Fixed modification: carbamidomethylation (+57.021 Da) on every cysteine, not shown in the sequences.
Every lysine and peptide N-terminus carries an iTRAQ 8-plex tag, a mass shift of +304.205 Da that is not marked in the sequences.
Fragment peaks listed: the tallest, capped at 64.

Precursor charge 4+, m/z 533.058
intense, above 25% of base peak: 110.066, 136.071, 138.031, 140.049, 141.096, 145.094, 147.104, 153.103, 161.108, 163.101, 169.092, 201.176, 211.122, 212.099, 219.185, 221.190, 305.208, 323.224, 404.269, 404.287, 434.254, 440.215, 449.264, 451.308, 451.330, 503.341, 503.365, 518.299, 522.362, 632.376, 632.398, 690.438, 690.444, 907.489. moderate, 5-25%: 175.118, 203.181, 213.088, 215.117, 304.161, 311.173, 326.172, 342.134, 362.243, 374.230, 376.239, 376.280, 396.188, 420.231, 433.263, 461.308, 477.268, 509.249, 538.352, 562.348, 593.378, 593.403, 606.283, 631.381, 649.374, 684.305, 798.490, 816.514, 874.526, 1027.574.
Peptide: VVEPSPNVEPSPAAK, 0.90
Chemical formula: C81[13C]14H157N23[15N]2O29 | Theoretical neutral mass: 2128.1989 Da | Bond coverage: 8 of 14 | Protein: allene-oxide cyclase (Ahy_B05g076496, A0A444Z3D7) | Taxon: Arachis hypogaea | Precursor neutral mass: 2128.203 Da
Fragment matches: {"376.280": "a1", "404.287": "b1", "503.341": "b2", "522.362": "y2", "593.403": "y3", "632.398": "b3", "690.444": "y4", "874.526": "y6", "1027.574": "b7"}

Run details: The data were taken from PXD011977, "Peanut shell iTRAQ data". Origin (species): Arachis hypogaea. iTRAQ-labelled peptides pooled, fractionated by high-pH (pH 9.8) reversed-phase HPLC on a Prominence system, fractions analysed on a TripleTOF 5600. Sample details: run type: fraction series; material: shell; extract: high-pH reversed-phase peptide fraction; itraq channels: mixed treatment conditions. Digestion was done with trypsin. Instrument for these spectra: TripleTOF 5600.